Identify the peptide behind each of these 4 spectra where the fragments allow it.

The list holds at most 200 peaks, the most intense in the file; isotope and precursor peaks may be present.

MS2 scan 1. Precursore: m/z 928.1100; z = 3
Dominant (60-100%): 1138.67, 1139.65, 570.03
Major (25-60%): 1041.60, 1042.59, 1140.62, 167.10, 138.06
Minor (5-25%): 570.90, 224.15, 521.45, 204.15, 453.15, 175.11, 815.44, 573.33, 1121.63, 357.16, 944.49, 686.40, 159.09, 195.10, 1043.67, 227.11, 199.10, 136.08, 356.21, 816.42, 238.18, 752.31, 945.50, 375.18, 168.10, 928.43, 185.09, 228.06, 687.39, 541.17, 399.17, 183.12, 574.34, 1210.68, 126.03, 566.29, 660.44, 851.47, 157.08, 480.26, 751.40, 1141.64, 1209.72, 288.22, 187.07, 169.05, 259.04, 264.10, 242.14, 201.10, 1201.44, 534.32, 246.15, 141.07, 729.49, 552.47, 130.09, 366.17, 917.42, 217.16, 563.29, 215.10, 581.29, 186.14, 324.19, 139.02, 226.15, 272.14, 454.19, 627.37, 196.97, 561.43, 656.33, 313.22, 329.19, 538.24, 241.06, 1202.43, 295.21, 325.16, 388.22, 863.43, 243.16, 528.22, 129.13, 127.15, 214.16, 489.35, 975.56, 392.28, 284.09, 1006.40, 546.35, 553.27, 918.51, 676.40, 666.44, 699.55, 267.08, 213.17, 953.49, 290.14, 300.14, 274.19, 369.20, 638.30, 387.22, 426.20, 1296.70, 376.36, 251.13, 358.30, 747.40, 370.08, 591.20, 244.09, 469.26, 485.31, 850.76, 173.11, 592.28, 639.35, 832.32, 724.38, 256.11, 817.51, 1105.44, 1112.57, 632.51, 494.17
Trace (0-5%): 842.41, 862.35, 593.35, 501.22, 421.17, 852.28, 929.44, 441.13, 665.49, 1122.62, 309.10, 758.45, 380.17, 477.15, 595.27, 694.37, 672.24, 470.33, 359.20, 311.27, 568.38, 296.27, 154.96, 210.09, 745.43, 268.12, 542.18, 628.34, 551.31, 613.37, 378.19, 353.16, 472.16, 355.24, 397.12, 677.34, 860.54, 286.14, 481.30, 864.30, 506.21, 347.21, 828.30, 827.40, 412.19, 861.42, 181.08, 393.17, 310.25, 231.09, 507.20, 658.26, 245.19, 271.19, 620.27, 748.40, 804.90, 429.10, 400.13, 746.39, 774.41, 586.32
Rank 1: TGSEPS(+79.97)PPQGGGSLGPSAPPEEIWVLR, probability 90%
Formula: C119H185N32O43P
Fragment matches: y1 at 175.11 | y2 at 288.22 | y3 at 387.22 | y4 at 573.33 | y5 at 686.40 | y6 at 815.44 | y7 at 944.49 | y8 at 1041.60 | y8++ at 521.45 | y9 at 1138.67 | y9++ at 570.03 | y10 at 1209.72 | y11 at 1296.70 | b3 at 246.15 | b4 at 375.18 | b5 at 472.16 | y1-H2O at 157.08 | y9-NH3 at 1121.63 | b4-H2O at 357.16 | b6-H3PO4 at 541.17 | b7-H3PO4 at 638.30 | y7 13C at 945.50 | y9-NH3 13C at 1122.62 | y9 13C at 1139.65

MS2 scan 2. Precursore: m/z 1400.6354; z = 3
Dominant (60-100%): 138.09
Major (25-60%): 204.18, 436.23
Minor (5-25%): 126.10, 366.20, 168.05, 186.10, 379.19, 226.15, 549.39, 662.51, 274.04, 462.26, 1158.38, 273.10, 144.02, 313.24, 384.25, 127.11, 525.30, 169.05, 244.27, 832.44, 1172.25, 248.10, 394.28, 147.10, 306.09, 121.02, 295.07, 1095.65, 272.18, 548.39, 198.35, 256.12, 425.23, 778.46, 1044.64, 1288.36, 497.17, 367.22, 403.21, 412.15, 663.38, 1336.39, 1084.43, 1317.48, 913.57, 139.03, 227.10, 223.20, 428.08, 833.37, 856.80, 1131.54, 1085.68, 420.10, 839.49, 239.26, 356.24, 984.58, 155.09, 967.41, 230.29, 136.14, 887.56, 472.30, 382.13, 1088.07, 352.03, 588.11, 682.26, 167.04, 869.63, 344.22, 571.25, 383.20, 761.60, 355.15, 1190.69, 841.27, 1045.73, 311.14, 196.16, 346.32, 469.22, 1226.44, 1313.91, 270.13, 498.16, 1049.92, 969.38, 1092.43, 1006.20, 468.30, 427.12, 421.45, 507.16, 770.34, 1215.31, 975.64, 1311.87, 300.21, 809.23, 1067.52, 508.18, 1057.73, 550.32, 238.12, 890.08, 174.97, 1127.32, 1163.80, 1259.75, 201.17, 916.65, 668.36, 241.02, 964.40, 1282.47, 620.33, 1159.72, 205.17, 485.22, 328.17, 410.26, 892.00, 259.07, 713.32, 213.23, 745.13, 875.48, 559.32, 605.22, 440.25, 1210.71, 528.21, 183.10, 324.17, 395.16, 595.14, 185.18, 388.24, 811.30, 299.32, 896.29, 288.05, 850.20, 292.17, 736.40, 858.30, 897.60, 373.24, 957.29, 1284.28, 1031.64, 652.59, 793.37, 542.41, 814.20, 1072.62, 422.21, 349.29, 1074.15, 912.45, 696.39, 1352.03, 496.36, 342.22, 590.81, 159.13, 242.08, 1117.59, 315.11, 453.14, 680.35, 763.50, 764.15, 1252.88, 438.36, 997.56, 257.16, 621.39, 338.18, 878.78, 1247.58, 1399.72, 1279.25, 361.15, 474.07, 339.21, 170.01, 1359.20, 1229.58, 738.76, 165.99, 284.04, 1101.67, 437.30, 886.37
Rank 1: no confident match

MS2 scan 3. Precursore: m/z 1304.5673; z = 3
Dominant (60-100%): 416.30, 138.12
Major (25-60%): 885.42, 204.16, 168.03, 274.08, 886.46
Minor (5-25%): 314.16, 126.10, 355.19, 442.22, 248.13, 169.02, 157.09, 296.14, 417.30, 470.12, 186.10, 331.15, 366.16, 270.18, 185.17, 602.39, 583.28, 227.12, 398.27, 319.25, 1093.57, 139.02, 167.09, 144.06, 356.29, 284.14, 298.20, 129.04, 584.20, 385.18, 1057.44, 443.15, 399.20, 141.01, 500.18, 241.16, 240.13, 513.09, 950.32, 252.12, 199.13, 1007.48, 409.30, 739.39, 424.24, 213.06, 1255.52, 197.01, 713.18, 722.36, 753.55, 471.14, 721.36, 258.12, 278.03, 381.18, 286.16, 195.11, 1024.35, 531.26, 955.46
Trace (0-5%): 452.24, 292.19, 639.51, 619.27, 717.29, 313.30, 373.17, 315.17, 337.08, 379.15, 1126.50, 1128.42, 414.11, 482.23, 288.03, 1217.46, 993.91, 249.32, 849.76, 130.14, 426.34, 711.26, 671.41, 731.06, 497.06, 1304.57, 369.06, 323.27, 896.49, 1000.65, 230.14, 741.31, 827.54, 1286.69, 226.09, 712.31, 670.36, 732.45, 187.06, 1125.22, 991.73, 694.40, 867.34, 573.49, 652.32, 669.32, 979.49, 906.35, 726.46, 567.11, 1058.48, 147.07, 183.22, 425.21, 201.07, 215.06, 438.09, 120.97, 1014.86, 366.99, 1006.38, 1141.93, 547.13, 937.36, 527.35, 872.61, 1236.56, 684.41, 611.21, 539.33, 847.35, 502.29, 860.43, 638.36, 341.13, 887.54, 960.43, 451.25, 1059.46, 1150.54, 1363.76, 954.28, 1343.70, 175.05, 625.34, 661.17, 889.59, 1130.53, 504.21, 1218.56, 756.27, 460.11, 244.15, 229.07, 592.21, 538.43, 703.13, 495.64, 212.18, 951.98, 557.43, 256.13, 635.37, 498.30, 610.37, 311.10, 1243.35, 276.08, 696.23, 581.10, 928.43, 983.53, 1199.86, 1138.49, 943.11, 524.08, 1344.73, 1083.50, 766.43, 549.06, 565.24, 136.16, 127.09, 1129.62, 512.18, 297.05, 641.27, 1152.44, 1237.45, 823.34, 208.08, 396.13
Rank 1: no confident match

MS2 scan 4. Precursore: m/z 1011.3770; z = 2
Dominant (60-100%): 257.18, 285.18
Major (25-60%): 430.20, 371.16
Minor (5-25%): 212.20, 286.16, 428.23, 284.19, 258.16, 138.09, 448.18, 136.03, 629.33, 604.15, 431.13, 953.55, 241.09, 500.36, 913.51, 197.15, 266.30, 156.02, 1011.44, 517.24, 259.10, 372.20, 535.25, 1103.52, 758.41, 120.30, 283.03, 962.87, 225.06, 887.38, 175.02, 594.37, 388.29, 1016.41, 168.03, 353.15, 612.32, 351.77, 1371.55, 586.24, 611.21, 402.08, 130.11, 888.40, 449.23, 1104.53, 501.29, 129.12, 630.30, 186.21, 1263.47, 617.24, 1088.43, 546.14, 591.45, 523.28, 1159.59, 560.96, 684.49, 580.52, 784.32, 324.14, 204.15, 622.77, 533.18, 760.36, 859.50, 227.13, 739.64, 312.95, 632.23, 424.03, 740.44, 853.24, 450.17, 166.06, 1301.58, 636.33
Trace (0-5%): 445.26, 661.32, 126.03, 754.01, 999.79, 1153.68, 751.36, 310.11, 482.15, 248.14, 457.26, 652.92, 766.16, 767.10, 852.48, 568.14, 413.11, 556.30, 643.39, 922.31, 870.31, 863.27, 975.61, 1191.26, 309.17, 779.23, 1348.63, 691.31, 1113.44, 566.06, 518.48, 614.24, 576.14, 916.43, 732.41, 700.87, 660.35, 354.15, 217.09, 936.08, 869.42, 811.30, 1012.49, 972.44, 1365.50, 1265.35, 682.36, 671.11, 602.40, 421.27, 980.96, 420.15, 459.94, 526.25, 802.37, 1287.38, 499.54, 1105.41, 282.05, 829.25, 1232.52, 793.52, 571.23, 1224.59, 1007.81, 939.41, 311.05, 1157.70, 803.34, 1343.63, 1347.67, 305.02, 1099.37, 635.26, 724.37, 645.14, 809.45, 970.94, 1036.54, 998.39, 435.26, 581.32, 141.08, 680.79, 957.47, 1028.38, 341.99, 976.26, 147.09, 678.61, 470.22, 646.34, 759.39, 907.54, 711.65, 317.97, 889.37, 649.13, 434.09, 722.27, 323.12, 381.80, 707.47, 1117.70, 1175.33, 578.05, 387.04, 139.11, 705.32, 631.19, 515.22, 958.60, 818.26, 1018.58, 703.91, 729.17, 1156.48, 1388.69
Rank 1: unassigned

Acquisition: Sample species: Mus musculus. Acquisition was done on Orbitrap Fusion Lumos. Low-resolution MS/MS; allow 0.5 m/z on fragment masses.